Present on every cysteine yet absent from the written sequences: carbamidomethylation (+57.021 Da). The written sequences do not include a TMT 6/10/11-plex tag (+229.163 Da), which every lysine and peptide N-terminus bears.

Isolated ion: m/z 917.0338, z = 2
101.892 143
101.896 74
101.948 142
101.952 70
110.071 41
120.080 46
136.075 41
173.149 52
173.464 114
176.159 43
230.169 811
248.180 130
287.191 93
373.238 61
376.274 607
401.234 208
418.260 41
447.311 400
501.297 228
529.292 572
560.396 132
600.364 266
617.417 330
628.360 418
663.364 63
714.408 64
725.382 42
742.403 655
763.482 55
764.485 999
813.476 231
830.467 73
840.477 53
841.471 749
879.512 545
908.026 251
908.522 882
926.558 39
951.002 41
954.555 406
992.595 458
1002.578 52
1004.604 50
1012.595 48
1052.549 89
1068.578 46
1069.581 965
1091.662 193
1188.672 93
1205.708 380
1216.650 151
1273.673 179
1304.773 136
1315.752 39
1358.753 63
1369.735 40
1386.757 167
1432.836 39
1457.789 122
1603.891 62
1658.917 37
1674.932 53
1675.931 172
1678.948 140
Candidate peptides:
#1 GNQVNVIDFGLAK [high]
Theoretical neutral mass: 1832.0562 Da | Precursor mass error: -1.7 ppm | Share of listed intensity explained: 87% | Backbone bonds with an ion: 12 of 12 | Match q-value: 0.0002 | Protein: non-specific serine/threonine protein kinase (CTHT_0007940, G0RZX2) | Residues: 153-165 | Organism: Chaetomium thermophilum | Stretches of unproven order: none
Identified fragments:
120.080 → immonium F
230.169 → intact tag
287.191 → b1
373.238 → a2
376.274 → y1
401.234 → b2
447.311 → y2
501.297 → a3
529.292 → b3
560.396 → y3
600.364 → a4
617.417 → y4
628.360 → b4
714.408 → a5
725.382 → b5-17
742.403 → b5
764.485 → y5
813.476 → a6
841.471 → b6
879.512 → y6
908.026 → precursor-18^2+
908.522 → precursor-17^2+
926.558 → a7
954.555 → b7
992.595 → y7
1052.549 → b8-17
1069.581 → b8
1091.662 → y8
1188.672 → y9-17
1205.708 → y9
1216.650 → b9
1273.673 → b10
1304.773 → y10
1358.753 → a11
1369.735 → b11-17
1386.757 → b11
1432.836 → y11
1457.789 → b12

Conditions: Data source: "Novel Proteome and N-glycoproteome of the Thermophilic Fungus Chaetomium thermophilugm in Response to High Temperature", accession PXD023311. Material from Thermochaetoides thermophila was analysed. Recorded for this sample: strain: CGMCC 3.17990; material: mycelium; medium: CCM medium; time: 3 days growth; temperature: 30, 50 and 55 °C mixed in one TMT set; fraction: 14. Proteolysis: trypsin. The fragmentation method was HCD, and the measurements were made on Q Exactive Plus.